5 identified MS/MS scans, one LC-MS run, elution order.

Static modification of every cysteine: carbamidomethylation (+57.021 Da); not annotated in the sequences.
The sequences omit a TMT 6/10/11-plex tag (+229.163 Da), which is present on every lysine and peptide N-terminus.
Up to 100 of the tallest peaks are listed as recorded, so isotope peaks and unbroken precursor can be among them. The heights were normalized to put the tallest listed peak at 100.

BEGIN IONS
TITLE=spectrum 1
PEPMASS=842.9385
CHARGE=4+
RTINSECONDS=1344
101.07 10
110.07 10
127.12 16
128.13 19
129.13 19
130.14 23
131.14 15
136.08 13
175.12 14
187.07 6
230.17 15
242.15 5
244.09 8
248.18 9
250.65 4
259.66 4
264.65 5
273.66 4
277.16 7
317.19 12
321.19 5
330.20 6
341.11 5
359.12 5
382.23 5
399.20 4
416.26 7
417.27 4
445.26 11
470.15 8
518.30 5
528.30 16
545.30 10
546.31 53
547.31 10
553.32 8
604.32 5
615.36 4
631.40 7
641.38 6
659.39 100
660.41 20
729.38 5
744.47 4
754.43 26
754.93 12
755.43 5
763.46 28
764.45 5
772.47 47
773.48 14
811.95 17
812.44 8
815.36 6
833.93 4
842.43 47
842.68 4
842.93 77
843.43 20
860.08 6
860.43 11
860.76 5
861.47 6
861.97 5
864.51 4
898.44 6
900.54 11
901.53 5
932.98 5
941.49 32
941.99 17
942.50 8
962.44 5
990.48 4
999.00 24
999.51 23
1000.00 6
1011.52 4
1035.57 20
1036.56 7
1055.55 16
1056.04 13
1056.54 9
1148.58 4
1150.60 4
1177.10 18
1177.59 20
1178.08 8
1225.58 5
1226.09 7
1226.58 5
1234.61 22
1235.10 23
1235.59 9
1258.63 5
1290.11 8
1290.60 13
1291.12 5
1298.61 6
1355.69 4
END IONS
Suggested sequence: SQTLIQN[Deamidated]GGEIDCVDKDGNTPLHVAAR via the M+1 peak
Reliability: fairly high
Alternative assignments: none in contention
Monoisotopic mass: 3366.7244 Da | Neutral mass: 3367.725 Da (M+1 peak)
Fragment assignments: 659.39 b4+, 546.31 b3+, 772.47 b5+, 941.49 y15++, 763.46 y7+, 754.43 y12++, 999.00 y16++, 999.51 y16++ isotope, 130.14 reporter ion, 1234.61 y21++, 1177.59 y20++ isotope, 1035.57 y10+, 129.13 reporter ion, 128.13 reporter ion, 1177.10 y20++, 941.99 y15++ isotope, 811.95 y13++, 528.30 b3-H2O+, 1055.55 y17++, 127.12 reporter ion, 131.14 reporter ion, 230.17 intact tag, 175.12 y1+, 773.48 b5+ isotope, 1290.60 y22-NH3++ isotope, 754.93 y12++ isotope, 317.19 y3+, 900.54 b6+, 445.26 b2+, 110.07 imm H, 547.31 b3+ isotope, 101.07 imm Q, 1290.11 y22-NH3++, 244.09 int QN[Deamidated], 942.50 y15++ 2nd isotope, 553.32 y5+, 812.44 y13++ isotope, 1178.08 y20++ 2nd isotope, 277.16 y5++, 416.26 y4+, 631.40 a4+, 1226.09 y21-H2O++ isotope, 1298.61 y22++, 861.47 y14++, 187.07 int GE, 641.38 b4-H2O+, 359.12 int N[Deamidated]GGE, 1226.58 y21-H2O++ 2nd isotope, 382.23 y7++, 1258.63 b10+, 1225.58 y21-H2O++, 932.98 y15-NH3++, 518.30 a3+, 861.97 y14++ isotope, 242.15 int IQ, 764.45 y7+ isotope, 864.51 y8+, 990.48 y16-NH3++, 1150.60 y11+, 417.27 a2+, 1148.58 y19++

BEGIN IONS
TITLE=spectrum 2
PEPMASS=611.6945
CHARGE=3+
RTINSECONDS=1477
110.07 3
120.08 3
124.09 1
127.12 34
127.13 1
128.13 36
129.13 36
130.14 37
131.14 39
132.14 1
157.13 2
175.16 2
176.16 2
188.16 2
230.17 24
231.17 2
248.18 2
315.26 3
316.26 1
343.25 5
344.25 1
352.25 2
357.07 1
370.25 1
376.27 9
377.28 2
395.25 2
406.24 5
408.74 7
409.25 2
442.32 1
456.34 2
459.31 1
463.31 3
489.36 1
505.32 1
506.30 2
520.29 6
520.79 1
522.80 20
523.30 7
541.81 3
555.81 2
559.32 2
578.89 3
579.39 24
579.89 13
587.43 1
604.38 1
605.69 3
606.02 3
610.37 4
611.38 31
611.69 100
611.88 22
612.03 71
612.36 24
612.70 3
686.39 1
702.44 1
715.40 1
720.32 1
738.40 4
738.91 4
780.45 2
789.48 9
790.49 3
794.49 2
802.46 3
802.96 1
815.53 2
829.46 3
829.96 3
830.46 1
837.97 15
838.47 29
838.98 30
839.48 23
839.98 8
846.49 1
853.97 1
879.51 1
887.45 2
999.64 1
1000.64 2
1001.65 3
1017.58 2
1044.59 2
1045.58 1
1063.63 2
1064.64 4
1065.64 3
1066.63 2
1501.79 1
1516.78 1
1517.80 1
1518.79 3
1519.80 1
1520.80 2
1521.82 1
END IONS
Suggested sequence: KSDVEAIFSK with a sodium ion in place of a proton (+21.982 Da); the site is not settled
Reliability: fairly high
Alternative assignments: none in contention
Neutral mass: 1832.062 Da
Fragment assignments: 611.69 p+++, 612.03 p+++ isotope, 131.14 reporter ion, 130.14 reporter ion, 128.13 reporter ion, 129.13 reporter ion, 127.12 reporter ion, 612.36 p+++ 2nd isotope, 230.17 intact tag, 522.80 y7++, 789.48 b3+, 376.27 y1+, 523.30 y7++ isotope, 520.29 b5++, 605.69 p-H2O+++, 790.49 b3+ isotope, 463.31 y2+, 120.08 imm F, 612.70 p+++ 3rd isotope, 606.02 p-H2O+++ isotope, 395.25 b3++, 555.81 b6++, 231.17 intact tag isotope, 1044.59 y7+, 377.28 y1+ isotope, 794.49 y5+, 520.79 b5++ isotope, 127.13 reporter ion, 1045.58 y7+ isotope, 132.14 reporter ion isotope

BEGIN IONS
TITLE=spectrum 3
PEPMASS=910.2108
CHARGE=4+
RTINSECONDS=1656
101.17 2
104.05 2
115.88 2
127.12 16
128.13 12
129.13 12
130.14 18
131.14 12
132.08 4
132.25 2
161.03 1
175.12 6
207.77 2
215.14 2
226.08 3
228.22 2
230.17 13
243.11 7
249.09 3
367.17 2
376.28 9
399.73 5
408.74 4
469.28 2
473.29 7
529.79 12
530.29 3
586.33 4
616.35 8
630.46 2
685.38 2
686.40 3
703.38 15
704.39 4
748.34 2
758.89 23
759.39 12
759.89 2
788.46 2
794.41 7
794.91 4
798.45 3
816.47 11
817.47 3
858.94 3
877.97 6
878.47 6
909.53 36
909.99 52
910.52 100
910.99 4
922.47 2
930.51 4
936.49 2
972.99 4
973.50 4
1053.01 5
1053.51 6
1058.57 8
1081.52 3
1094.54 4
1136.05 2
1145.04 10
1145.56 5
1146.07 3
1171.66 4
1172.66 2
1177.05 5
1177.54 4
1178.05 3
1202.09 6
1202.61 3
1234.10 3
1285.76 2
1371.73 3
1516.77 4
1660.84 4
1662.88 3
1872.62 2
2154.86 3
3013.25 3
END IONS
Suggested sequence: AVTDSINQLITM[Oxidation]CTQQAPGQKECDNALR via the M+1 peak
Reliability: high
Alternative assignments: none in contention
Monoisotopic mass: 3635.8111 Da | Neutral mass: 3636.814 Da (M+1 peak)
Fragment assignments: 758.89 y11++, 130.14 reporter ion, 127.12 reporter ion, 703.38 b5+, 230.17 intact tag, 129.13 reporter ion, 128.13 reporter ion, 131.14 reporter ion, 759.39 y11++ isotope, 816.47 b6+, 1145.04 y18-CH4SO++, 1058.57 b8+, 616.35 b4+, 794.41 y12++, 473.29 y4+, 243.11 int NQ, 1053.51 y16++ isotope, 175.12 y1+, 1177.05 y18++, 1053.01 y16++, 1516.77 y11+, 973.50 y15++ isotope, 794.91 y12++ isotope, 1171.66 b9+, 930.51 b7+, 704.39 b5+ isotope, 972.99 y15++, 817.47 b6+ isotope, 798.45 b6-H2O+, 249.09 int TM[Oxidation], 1371.73 b21-H2O++, 922.47 y14++, 1172.66 b9+ isotope, 759.89 y11++ 2nd isotope, 685.38 b5-H2O+, 215.14 int IT, 104.05 imm M, 748.34 y6+

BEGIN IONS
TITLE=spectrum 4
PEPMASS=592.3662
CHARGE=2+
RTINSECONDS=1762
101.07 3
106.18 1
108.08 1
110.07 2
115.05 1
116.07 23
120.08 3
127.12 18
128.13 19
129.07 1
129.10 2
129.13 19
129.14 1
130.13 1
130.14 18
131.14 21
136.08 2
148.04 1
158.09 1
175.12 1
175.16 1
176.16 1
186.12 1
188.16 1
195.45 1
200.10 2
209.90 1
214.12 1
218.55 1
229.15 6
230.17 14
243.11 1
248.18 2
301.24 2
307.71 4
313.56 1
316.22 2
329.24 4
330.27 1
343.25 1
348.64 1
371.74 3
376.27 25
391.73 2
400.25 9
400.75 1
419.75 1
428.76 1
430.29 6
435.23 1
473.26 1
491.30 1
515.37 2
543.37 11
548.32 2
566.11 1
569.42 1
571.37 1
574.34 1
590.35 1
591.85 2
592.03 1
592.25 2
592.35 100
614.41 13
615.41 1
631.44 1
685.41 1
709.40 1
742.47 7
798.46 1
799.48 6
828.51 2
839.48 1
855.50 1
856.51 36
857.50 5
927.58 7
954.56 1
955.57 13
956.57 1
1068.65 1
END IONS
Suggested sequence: VTIAQGGVLP
Reliability: high
Alternative assignments: none in contention
Monoisotopic mass: 1182.7175 Da | Neutral mass: 1182.718 Da
Fragment assignments: 856.51 b7+, 116.07 y1+, 131.14 reporter ion, 129.13 reporter ion, 128.13 reporter ion, 127.12 reporter ion, 130.14 reporter ion, 230.17 intact tag, 614.41 b4+, 955.57 b8+, 543.37 b3+, 742.47 b5+, 927.58 a8+, 430.29 b2+, 799.48 b6+, 229.15 y2+, 857.50 b7+ isotope, 329.24 b1+, 101.07 imm Q, 200.10 int AQ, 515.37 a3+, 828.51 a7+, 301.24 a1+, 615.41 b4+ isotope, 243.11 int QGG, 1068.65 b9+, 130.13 reporter ion, 956.57 b8+ isotope, 214.12 int GGV, 839.48 b7-NH3+, 115.05 int GG, 129.14 reporter ion

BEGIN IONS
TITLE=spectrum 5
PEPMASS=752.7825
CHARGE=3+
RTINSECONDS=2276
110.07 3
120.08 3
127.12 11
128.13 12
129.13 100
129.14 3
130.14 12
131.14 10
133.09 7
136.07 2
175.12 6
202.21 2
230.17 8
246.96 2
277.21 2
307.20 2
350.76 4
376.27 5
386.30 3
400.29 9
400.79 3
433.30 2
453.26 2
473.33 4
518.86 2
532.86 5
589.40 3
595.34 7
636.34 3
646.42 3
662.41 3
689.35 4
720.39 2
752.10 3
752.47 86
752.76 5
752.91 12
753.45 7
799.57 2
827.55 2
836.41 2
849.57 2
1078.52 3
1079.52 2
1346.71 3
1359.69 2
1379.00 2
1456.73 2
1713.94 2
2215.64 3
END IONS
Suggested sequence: LKVPPAINQFSQALDR via the M+1 peak
Reliability: high
Alternative assignments: none in contention
Monoisotopic mass: 2254.3203 Da | Neutral mass: 2255.326 Da (M+1 peak)
Fragment assignments: 129.13 reporter ion, 128.13 reporter ion, 130.14 reporter ion, 127.12 reporter ion, 131.14 reporter ion, 400.29 b3++, 230.17 intact tag, 175.12 y1+, 532.86 b6++, 350.76 b2++, 689.35 y6+, 129.14 reporter ion, 589.40 b7++, 120.08 imm F, 400.79 b3++ isotope, 646.42 b8++, 1078.52 y9+, 1456.73 y13+, 836.41 y7+, 799.57 b3+, 1079.52 y9+ isotope, 1359.69 y12+

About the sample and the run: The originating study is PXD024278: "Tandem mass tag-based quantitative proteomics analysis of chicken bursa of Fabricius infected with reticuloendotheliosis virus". The sample analysed here came from Gallus gallus. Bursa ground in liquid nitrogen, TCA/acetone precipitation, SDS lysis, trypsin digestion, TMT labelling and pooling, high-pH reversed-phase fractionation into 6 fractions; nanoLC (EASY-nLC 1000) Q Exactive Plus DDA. Recorded for this sample: strain: specific-pathogen-free chicken; material: bursa of Fabricius; fraction: 8. Protein cleavage by trypsin. These are HCD spectra acquired on Q Exactive Plus.